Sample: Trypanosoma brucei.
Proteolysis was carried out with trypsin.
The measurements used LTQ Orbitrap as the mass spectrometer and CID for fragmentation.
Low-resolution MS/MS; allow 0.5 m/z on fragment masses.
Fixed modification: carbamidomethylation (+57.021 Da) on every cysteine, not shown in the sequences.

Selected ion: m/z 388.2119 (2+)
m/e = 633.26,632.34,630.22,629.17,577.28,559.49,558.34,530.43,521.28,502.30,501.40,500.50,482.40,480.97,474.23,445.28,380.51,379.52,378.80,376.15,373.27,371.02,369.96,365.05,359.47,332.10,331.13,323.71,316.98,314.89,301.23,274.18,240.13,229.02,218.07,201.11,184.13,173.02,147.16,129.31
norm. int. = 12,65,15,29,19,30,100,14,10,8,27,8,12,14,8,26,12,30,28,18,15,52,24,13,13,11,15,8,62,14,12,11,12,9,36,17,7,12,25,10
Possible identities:
* GCLQAVK | 0.99
Modifications: only the fixed ones
Theoretical neutral mass: 774.4058 Da
Precursor mass error: +4.4 ppm
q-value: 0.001
Residues the ladder does not order: G1-C2, Q4-V6
Labelled peaks:
y1	147.16
b2	218.07
b3	331.13
y4	445.28
y5	558.34
y5 isotope	559.49